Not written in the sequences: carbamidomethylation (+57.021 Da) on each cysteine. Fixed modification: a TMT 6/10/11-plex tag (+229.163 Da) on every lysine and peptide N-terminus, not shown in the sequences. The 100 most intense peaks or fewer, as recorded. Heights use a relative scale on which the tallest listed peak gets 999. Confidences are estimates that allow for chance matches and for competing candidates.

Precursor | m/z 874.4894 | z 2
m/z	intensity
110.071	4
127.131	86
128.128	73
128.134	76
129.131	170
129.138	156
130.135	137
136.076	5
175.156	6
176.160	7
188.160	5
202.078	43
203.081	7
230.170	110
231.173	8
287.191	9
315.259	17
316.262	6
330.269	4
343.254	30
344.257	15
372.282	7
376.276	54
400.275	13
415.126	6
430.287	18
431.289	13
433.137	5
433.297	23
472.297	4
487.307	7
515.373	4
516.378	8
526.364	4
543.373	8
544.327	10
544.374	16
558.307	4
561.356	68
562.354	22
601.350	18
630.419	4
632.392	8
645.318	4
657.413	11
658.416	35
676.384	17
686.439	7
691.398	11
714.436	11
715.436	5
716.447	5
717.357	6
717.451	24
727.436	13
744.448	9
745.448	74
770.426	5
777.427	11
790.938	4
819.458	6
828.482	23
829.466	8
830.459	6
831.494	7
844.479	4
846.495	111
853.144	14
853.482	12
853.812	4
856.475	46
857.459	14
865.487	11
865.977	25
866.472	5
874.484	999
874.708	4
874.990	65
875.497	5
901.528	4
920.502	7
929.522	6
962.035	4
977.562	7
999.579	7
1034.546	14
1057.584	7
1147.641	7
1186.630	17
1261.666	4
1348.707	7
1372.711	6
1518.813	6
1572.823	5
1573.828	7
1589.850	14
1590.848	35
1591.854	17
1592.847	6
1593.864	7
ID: GLSNINTQEWK
Reliability: 0.99
Precursor mass error: -1.6 ppm
Matched intensity: 36%
Cleavages seen: 10 of 10
From protein: TonB-dependent receptor (EU348_10060, A0A411DMJ7)
Measured neutral mass: 1746.964 Da
Explained peaks:
mz,ion
127.131,reporter ion
128.128,reporter ion
128.134,reporter ion
129.131,reporter ion
129.138,reporter ion
130.135,reporter ion
230.170,tag ion
231.173,tag ion isotope
287.191,b1
372.282,a2
376.276,y1
400.275,b2
487.307,b3
601.350,b4
686.439,a5
691.398,y3
714.436,b5
715.436,b5 isotope
819.458,y4
828.482,b6
865.487,precursor-18^2
865.977,precursor-17^2
866.472,precursor-17^2 isotope
901.528,a7
920.502,y5
929.522,b7
1034.546,y6
1057.584,b8
1147.641,y7
1186.630,b9
1261.666,y8
1348.707,y9
1372.711,b10

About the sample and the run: This one is from Chryseobacterium sp. P567. The sample was digested using trypsin. Recorded with HCD fragmentation (instrument: Orbitrap Exploris 480).